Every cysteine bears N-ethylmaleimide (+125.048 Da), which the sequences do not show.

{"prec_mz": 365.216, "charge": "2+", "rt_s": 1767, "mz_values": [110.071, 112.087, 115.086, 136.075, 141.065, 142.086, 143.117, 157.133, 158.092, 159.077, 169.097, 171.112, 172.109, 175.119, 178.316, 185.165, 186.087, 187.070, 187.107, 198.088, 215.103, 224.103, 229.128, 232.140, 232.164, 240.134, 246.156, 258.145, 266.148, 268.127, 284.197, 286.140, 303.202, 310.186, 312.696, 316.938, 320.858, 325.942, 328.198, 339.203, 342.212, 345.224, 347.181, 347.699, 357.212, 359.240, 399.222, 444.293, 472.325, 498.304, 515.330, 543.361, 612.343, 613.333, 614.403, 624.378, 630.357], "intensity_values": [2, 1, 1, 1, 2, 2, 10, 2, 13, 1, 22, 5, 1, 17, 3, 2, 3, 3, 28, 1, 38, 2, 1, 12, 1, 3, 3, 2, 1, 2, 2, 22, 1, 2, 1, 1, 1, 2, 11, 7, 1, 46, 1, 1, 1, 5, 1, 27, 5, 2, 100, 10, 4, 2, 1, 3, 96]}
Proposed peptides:
* VDAVLGR (confident, 99%)
PTMs: none
Chemical formula: C31H56N10O10
Explained intensity: 82%
Cleavages seen: 6 of 6
Neutral mass: 728.417 Da
Stretches of unproven order: none
Peaks accounted for: immonium R-NH3 = 112.087, int(AV-CO) = 143.117, y1-NH3 = 158.092, int(DA-CO) = 159.077, int(AV) = 171.112, y1 = 175.119, int(DA) = 187.070, a2 = 187.107, b2 = 215.103, y2 = 232.140, a3 = 258.145, b3-H2O = 268.127, int(AVL) = 284.197, b3 = 286.140, y3-NH3 = 328.198, y3 = 345.224, int(DAVL) = 399.222, y4 = 444.293, y5-NH3 = 498.304, y5 = 515.330, y6-H2O = 612.343, y6-NH3 = 613.333, y6 = 630.357

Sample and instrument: The study's record names Yarrowia lipolytica and Rhodotorula toruloides. Sample conditions: strain: IFO0880; material: cells; method: label-free data-dependent acquisition, Orbitrap Fusion Lumos. The protease here was trypsin. Fragmentation used: HCD.